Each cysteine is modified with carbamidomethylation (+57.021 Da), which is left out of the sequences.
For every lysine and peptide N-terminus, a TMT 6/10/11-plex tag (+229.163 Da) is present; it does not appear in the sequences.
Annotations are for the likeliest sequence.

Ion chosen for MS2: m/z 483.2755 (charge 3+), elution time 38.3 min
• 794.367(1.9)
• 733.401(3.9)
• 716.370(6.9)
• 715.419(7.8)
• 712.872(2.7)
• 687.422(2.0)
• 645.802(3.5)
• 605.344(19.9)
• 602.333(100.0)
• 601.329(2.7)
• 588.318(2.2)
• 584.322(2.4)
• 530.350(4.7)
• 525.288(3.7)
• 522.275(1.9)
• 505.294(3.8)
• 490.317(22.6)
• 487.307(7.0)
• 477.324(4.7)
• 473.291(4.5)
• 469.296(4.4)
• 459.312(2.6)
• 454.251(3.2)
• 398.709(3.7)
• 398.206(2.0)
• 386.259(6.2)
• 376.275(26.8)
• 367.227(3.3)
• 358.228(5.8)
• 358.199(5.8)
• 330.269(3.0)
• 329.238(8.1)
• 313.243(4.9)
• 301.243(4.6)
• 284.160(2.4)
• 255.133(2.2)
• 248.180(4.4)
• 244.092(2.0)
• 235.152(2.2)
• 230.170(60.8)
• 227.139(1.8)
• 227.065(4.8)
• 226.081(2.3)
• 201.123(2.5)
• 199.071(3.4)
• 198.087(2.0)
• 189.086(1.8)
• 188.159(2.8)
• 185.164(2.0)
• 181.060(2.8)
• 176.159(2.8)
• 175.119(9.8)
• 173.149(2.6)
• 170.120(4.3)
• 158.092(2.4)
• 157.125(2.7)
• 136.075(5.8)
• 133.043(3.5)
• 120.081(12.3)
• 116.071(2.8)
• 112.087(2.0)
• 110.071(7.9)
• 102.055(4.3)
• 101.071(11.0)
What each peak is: 101.071 is imm(Q); 230.170 is intact tag; 244.092 is int. QD; 301.243 is a1+; 329.238 is b1+; 358.199 is y4-H2O++; 376.275 is y1+; 386.259 is b2+; 459.312 is a3+; 469.296 is b3-H2O+; 473.291 is y2-NH3+; 487.307 is b3+; 490.317 is y2+; 584.322 is b4-H2O+; 588.318 is y3-NH3+; 602.333 is b4+; 605.344 is y3+; 687.422 is a5+; 715.419 is b5+; 716.370 is y4-NH3+; 733.401 is y4+
Shortlist:
1. VGTDIQDNK, 99%
Mods: only the fixed ones
Formula: C56[13C]8H108N14[15N]2O21
Precursor mass error: -2.6 ppm
Explained intensity: 67%
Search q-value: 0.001
Measured neutral mass: 1446.805 Da
Order taken from the database: none

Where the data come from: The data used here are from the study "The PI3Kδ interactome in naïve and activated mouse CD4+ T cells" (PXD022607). The sample was taken from Mus musculus. Recorded for this sample: material: CD4+ T cell blasts; extract: streptavidin affinity purification; mixed: p110δ-AviTag vs control pull-down, unstimulated vs TCR-stimulated. Proteolytic enzyme: trypsin. How were the spectra acquired? On Q Exactive Plus, using HCD.